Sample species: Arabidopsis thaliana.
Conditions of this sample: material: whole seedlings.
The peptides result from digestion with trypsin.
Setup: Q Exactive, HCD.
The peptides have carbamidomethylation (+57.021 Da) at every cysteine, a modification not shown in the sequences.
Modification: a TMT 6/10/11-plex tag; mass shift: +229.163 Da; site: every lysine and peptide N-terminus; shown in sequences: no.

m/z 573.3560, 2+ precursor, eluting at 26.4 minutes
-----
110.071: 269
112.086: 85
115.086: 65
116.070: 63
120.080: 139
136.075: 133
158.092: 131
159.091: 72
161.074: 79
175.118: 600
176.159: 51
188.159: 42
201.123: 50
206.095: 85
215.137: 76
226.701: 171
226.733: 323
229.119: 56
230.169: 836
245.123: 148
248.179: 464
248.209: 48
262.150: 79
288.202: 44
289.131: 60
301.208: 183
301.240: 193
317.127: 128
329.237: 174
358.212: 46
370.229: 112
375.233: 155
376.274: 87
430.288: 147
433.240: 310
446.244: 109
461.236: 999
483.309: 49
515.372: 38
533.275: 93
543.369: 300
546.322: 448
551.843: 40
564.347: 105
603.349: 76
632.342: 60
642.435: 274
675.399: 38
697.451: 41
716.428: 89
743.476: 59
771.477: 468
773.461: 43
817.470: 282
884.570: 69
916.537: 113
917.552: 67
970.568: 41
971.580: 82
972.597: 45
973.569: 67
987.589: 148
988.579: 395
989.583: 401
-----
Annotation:
112.086 imm(R-NH3)
158.092 y1-NH3
175.118 y1
230.169 intact tag
245.123 y2-NH3
262.150 y2
301.240 a1
329.237 b1
358.212 y3-NH3
375.233 y3
430.288 b2
515.372 a3
543.369 b3
564.347 parent-H2O²⁺
603.349 y5
642.435 b4
716.428 y6
743.476 a5
771.477 b5
817.470 y7
884.570 b6
Likeliest peptide: VTLVELSR (prob. 99%)
Mods: only the fixed ones
Molecular formula: C48[13C]4H93N12[15N]O15
Precursor mass error: -3.9 ppm
Intensity explained: 41%
From protein: Serine protease SPPA, chloroplastic (SPPA, Q9C9C0)
Organism: Arabidopsis thaliana